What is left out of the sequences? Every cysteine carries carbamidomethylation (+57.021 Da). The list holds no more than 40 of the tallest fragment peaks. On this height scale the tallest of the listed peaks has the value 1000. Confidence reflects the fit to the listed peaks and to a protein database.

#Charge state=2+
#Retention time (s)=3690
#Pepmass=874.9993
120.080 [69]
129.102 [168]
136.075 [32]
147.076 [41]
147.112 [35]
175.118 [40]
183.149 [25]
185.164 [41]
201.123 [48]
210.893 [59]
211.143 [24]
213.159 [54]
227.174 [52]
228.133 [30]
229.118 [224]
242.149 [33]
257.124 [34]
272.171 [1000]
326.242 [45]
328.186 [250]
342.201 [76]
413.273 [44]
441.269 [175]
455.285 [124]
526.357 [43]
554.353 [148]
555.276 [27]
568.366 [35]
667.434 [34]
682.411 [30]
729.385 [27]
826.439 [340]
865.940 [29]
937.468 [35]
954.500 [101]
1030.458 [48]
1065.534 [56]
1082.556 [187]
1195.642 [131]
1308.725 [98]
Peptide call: VEVILIQQPGLTADPR (near certain)
PTMs: none | Elemental formula: C78H133N21O24 | Precursor error: +0.5 ppm | Share of listed intensity explained: 85% | Neutral mass: 1747.984 Da | Order taken from the database: V1-E2, G10-D14
Labelled peaks: 175.118 is y1, 272.171 is y2, 729.385 is y7, 826.439 is y8, 954.500 is y9, 1082.556 is y10, 1195.642 is y11, 1308.725 is y12, 229.118 is b2, 328.186 is b3, 441.269 is b4, 554.353 is b5, 667.434 is b6, 937.468 is y9-NH3, 1065.534 is y10-NH3, 201.123 is a2, 413.273 is a4, 526.357 is a5, 185.164 is internal VI-CO, 213.159 is internal VI, 227.174 is internal IL, 242.149 is internal IQ, 257.124 is internal QQ, 326.242 is internal VIL, 342.201 is internal EVI, 455.285 is internal EVIL, 555.276 is internal PGLTAD

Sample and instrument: Biological source: Actinia fragacea. Sample conditions: material: nematocysts; extract: SDT buffer protein extract, trypsin digest. Enzyme used for proteolysis: trypsin. Which instrument? Q Exactive HF.